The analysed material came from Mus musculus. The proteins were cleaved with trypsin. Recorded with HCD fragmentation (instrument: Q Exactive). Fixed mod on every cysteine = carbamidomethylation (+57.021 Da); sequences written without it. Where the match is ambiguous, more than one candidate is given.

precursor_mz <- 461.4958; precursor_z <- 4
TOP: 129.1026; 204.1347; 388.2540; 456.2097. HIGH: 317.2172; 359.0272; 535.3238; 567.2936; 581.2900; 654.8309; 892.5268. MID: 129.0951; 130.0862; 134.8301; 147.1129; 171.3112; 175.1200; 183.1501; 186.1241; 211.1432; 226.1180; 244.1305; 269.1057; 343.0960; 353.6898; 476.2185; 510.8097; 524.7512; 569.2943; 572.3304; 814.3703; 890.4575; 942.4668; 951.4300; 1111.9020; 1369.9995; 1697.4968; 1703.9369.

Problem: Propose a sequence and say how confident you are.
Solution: KDPDINMHPLFFALGK
Estimated confidence: 99%

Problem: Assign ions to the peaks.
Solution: y1-H2O (129.1026); y1-NH3 (130.0862); y1 (147.1129); internal PL-CO (183.1501); y2-H2O (186.1241); y2 (204.1347); internal PL (211.1432); b2-H2O (226.1180); b2 (244.1305); internal MH (269.1057); y3 (317.2172); y4 (388.2540); b4 (456.2097); b8++ (476.2185); b9++ (524.7512); y5 (535.3238); b5 (569.2943); b10++ (581.2900); b11++ (654.8309); b7 (814.3703); y8 (892.5268); b8 (951.4300)

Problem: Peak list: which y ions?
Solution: y1, y2, y3, y4, y5 and y8.

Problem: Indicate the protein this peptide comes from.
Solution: Acyl-CoA (8-3)-desaturase (Fads1, Q920L1), residues 231 to 246.

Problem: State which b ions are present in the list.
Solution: b2, b4, b5, b7, b8, b9, b10 and b11.